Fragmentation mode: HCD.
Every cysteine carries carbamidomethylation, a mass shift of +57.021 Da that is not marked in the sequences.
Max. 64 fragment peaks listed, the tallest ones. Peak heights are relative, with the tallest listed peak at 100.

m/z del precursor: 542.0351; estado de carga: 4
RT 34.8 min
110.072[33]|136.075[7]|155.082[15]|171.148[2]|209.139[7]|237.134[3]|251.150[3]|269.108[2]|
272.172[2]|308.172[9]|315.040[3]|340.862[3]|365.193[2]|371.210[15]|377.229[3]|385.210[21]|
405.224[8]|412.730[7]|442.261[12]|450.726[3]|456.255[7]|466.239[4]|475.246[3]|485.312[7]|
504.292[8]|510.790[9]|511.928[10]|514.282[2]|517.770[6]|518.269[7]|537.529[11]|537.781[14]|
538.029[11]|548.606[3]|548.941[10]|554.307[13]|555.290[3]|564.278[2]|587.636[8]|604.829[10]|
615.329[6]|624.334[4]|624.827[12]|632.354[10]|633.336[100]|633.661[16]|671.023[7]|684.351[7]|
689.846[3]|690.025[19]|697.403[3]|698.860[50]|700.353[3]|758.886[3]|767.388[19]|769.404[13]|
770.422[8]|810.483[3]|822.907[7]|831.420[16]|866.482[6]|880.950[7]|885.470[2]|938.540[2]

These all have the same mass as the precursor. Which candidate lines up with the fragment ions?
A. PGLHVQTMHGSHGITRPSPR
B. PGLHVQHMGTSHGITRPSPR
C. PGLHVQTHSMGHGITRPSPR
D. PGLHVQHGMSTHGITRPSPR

Candidate B: PGLHVQHMGTSHGITRPSPR. Count of matched b and y ions: 18 for A, 24 for B, 18 for C and 22 for D.

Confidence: very strong, 99%
Interpreted peaks: 110.072: Imm-H, 155.082: b2+, 209.139: int HV-CO, 237.134: int HV, 251.150: int LH, 269.108: int HM, 272.172: y2+, 308.172: int GLH, 340.862: y9+++, 365.193: int HVQ, 377.229: a4+, 385.210: b7++, 405.224: b4+, 442.261: y8++, 450.726: b8++, 456.255: y4+, 466.239: y13+++, 475.246: y17++++, 504.292: b5+, 510.790: y9++, 511.928: y14+++, 517.770: y19++++, 537.529: p-H2O++++, 537.781: p-NH3++++, 538.029: p-NH3++++ isotope, 554.307: y10++, 564.278: b11-H2O++, 587.636: y16+++, 604.829: y11++, 615.329: b6-NH3+, 624.334: y12-H2O++, 624.827: y12-NH3++, 632.354: b6+, 633.336: y12++, 671.023: y18+++, 689.846: y13-H2O++, 690.025: y19+++, 698.860: y13++, 758.886: y14-NH3++, 767.388: y14++, 769.404: b7+, 822.907: y15-NH3++, 831.420: y15++, 866.482: y8-NH3+, 880.950: y16++